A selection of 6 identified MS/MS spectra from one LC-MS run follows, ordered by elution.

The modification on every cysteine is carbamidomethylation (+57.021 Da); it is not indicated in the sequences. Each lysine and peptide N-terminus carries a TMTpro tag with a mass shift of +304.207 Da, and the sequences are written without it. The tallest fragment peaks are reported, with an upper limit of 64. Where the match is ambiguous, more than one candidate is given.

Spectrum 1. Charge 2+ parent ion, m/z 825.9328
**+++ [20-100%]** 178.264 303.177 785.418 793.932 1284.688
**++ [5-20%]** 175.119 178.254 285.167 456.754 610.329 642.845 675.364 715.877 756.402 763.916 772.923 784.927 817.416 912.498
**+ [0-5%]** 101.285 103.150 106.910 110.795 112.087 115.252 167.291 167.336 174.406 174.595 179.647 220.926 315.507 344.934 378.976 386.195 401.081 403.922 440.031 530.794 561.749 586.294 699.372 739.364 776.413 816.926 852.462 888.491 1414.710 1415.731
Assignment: M(ox)TADGRLPADQR [0.90]
Labelled peaks:
y1: 175.119
y2: 303.177
y5: 586.294
y6: 699.372
y8: 912.498
y8^2: 456.754
b4: 739.364
y2-H2O: 285.167
b4-CH4SO: 675.364
b6-CH4SO: 888.491
b10-CH4SO: 1284.688
prec-CH4SO^2: 793.932
prec-H2O^2: 816.926
prec-NH3^2: 817.416
R-NH3 immonium: 112.087

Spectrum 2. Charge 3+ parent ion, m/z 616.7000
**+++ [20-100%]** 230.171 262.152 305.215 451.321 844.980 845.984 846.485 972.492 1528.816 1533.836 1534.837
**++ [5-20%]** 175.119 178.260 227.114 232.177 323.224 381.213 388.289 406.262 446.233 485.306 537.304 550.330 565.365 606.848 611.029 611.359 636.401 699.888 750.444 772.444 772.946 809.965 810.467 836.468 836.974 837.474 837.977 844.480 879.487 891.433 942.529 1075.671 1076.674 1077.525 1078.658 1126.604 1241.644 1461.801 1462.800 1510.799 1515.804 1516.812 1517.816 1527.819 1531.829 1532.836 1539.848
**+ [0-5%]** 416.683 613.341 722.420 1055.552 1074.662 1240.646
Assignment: TMKENANK [0.90]
Labelled peaks:
y1: 451.321
y2: 565.365
y3: 636.401
y4: 750.444
y5: 879.487
b1: 406.262
b2: 537.304
b3^2: 485.306
b5^2: 606.848
prec-NH3^3: 611.029
tag ion: 305.215
prec-NH3^3 iso1: 611.359

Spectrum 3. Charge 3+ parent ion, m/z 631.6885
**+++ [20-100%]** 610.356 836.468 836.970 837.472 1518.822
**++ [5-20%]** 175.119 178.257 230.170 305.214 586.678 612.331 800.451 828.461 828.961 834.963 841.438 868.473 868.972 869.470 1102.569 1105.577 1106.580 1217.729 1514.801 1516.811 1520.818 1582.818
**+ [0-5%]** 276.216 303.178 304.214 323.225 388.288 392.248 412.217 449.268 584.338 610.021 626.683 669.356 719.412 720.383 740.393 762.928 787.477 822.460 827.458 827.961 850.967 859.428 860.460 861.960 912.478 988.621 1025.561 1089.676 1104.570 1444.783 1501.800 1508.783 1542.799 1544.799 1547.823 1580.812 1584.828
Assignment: SGYGATALNM(ox)KR [0.90]
Labelled peaks:
y1: 175.119
y2^2: 304.214
y10: 1444.783
y11: 1501.800
b1: 392.248
b2: 449.268
b3: 612.331
b4: 669.356
b5: 740.393
b6: 841.438
b7: 912.478
b8: 1025.561
y6-CH4SO: 988.621
y7-CH4SO: 1089.676
y9-CH4SO: 1217.729
b11-H2O^2: 850.967
a3: 584.338
prec-CH4SO^3: 610.356
tag ion: 305.214

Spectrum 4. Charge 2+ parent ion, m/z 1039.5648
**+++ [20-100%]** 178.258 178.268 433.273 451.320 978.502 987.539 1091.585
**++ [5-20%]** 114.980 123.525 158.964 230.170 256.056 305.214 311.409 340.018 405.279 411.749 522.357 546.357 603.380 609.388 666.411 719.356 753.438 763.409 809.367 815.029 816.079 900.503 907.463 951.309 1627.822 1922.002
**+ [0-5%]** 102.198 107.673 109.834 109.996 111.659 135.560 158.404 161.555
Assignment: QLGCGSAISFSGSAK [0.99]
Labelled peaks:
y1: 451.320
y2: 522.357
y3: 609.388
y4: 666.411
y5: 753.438
y6: 900.503
y7: 987.539
b1: 433.273
b2: 546.357
b3: 603.380
b4: 763.409
b6: 907.463
b7: 978.502
b8: 1091.585
a1: 405.279
tag ion: 305.214

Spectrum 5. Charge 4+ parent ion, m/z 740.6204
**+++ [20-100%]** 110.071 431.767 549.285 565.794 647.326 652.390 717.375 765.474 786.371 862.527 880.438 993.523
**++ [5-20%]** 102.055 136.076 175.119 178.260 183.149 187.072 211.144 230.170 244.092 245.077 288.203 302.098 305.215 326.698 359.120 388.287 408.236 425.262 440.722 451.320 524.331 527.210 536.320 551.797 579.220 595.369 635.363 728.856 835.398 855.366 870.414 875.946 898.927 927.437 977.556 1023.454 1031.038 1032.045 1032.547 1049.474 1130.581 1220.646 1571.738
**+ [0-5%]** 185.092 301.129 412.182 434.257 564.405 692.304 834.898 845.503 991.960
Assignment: EDPAYLHYYDPAGGEDPLGAVHLR [0.99]
Labelled peaks:
y1: 175.119
y2: 288.203
y3: 425.262
y4: 524.331
y5: 595.369
y6: 652.390
y6^2: 326.698
y7: 765.474
y8: 862.527
y8^2: 431.767
y9: 977.556
y12: 1220.646
b1: 434.257
b2: 549.285
b4: 717.375
b5: 880.438
b6: 993.523
b7: 1130.581
b7^2: 565.794
b8^2: 647.326
b9^2: 728.856
b10: 1571.738
b10^2: 786.371
b11^2: 834.898
b12^2: 870.414
b13^2: 898.927
b14^2: 927.437
b15^2: 991.960
b16^2: 1049.474
y3-NH3: 408.236
y6-NH3: 635.363
y8-NH3: 845.503
int PL-CO: 183.149
int GE: 187.072
int PL: 211.144
int GGE: 244.092
int ED: 245.077
int HY: 301.129
int GED: 302.098
int GGED: 359.120
int PAGGE: 412.182
int PAGGED: 527.210
int HYYD: 579.220
E immonium: 102.055
H immonium: 110.071
Y immonium: 136.076
tag ion: 305.215
b11^2 iso1: 835.398

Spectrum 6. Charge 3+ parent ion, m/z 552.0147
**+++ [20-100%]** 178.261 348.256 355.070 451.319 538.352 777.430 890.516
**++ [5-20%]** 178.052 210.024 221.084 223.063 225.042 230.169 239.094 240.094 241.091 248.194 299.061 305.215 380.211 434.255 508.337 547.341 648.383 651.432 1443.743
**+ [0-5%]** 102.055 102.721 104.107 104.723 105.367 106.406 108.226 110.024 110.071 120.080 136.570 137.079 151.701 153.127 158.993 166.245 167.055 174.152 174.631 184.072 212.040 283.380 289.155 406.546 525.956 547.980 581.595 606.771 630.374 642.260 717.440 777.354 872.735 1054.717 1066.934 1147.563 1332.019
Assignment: ELTELLLSK [0.99]
Labelled peaks:
y1: 451.319
y2: 538.352
y3: 651.432
b1: 434.255
b2: 547.341
b3: 648.383
b4: 777.430
b5: 890.516
b3-H2O: 630.374
E immonium: 102.055
tag ion: 305.215

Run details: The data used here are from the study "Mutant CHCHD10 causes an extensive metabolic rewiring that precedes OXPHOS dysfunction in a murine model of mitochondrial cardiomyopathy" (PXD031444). Species of origin: Mus musculus. Heart tissue was minced, homogenized and lysed in 9 M urea, 50 mM Tris pH 8 with phosphatase and protease inhibitors. LC-MS/MS was run on an Orbitrap Fusion Lumos. Conditions of this sample: material: heart. The proteins underwent trypsin digestion. The mass spectrometer used was Orbitrap Fusion Lumos, with HCD as the fragmentation method.